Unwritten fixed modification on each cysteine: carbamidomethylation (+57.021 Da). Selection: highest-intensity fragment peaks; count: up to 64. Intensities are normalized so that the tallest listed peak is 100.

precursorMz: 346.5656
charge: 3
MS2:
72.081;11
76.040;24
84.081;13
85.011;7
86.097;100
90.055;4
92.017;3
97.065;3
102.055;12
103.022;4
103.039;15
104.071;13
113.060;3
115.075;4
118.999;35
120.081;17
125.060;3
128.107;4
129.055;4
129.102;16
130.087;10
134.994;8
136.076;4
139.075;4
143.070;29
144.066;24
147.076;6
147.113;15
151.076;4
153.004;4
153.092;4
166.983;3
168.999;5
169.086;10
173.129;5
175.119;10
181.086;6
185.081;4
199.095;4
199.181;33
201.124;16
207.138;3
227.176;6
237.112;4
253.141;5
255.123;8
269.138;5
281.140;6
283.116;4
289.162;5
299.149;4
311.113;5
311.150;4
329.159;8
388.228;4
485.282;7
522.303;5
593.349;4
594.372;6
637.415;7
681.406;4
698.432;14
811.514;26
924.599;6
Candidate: IILLRPNAK
P(correct): 99%
Runners-up: none in contention
Molecular formula: C48H88N14O11 | Calculated mass: 1036.6757 Da | Error: -0.7 ppm | Bonds covered: 4 of 8 | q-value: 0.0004 | Protein match: Large ribosomal subunit protein uL23m (MRP20, P32387) | Residues: 91-99 | Taxon: Saccharomyces cerevisiae | Precursor neutral mass: 1036.675 Da
Ion assignments: {"y1 +K": 147.11, "y6": 698.43, "y7 +L": 811.51, "y8 +I": 924.60, "b2 +II": 227.18, "y1-18": 129.10, "y1-17": 130.09, "y2-17": 201.12, "y6-17": 681.41, "a2": 199.18, "immonium K-17": 84.08, "immonium L/I": 86.10}

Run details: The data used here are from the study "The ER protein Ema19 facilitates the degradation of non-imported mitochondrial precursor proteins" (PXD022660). The study covers Chlamydomonas reinhardtii and Saccharomyces cerevisiae. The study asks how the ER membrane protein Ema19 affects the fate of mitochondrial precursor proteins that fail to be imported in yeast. Yeast grown in full glucose medium, glass-bead lysis, GFP-Trap pull-down, on-bead trypsin digest, C18 stage tips; 30 cm C18 column, 90 min gradient, Q Exactive HF, data-dependent top15 HCD. Proteins were digested with trypsin. Spectra from Q Exactive HF. Processing: isotope clusters collapsed and converted to charge 1; other peaks left as measured.